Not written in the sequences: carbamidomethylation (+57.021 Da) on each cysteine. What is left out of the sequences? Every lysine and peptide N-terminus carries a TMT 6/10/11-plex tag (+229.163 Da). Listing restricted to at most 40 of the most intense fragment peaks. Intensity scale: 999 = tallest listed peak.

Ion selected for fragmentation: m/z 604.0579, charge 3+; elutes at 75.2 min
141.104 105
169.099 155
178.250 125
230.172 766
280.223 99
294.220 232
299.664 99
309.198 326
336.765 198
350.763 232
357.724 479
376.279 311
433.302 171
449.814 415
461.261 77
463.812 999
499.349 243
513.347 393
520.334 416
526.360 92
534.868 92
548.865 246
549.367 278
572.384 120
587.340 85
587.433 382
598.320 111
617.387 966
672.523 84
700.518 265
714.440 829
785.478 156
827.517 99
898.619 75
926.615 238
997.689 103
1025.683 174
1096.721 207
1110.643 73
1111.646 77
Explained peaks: 376.279: y1 +K, 433.302: y2 +G, 520.334: y3 +S, 617.387: y4 +P, 309.198: y4^2+, 714.440: y5 +P, 357.724: y5^2+, 785.478: y6 +A, 1110.643: y9 +PEV, 587.433: b1 +K, 294.220: b1^2+, 700.518: b2 +I, 350.763: b2^2+, 926.615: b4 +PE, 463.812: b4^2+, 1025.683: b5 +V, 513.347: b5^2+, 1096.721: b6 +A, 548.865: b6^2+, 672.523: a2, 898.619: a4, 997.689: a5, 141.104: int AP-CO, 169.099: int AP, 230.172: intact tag, 549.367: b6^2+ isotope, 1111.646: y9 isotope
Peptide: KIPEVAPPSGK (99%)
Modified residues: only the fixed ones | Calculated monoisotopic mass: 1809.1333 Da | Explained intensity: 82% | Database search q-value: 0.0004 | Protein: Glutamate synthase (NADPH), homotetrameric (Dhaf_3501, B8FQ58) | Location: 130-140 | Measured neutral mass: 1809.152 Da | Peptide ends: one end was not made by the enzyme

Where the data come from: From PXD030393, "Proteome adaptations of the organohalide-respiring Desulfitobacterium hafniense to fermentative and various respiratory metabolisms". The sample was taken from Desulfitobacterium hafniense DCB-2. Conditions of this sample: strain: DCB-2; material: cells; extract: OFF-Gel peptide fraction; fraction: 11. Proteolytic enzyme: trypsin. Mass spectrometer Orbitrap Fusion Lumos, fragmentation HCD.